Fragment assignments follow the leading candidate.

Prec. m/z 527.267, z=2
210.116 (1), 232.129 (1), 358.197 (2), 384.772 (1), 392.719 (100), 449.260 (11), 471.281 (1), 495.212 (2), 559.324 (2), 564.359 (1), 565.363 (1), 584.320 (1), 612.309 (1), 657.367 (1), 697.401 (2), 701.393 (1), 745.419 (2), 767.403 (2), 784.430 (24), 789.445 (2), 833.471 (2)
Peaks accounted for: 495.21 -> y4 | 559.32 -> b5
Peptide: NLIAFTM[Oxidation]DL
How sure: uncertain
Measured neutral mass: 1052.519 Da

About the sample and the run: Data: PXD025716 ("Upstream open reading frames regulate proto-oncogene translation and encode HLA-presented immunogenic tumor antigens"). Taxon: Homo sapiens. Immunopeptidome study searching for HLA class I ligands derived from upstream open reading frames (uORFs) in malignant and benign tissues to find tumor-associated antigens. This deposit holds only benign CD34-enriched hematopoietic progenitor cells from five donors, each measured in 3 to 5 technical replicate injections. The sample: material: CD34-enriched hematopoietic progenitor cells from mobilized blood; clinical group: benign (no hematological malignancy); extract: HLA class I peptides (W6/32 immunoaffinity); method: nano-LC-MS/MS, Orbitrap Fusion Lumos, CID, positive. No protease step here; the peptides were measured undigested. Peptides were fragmented with CID.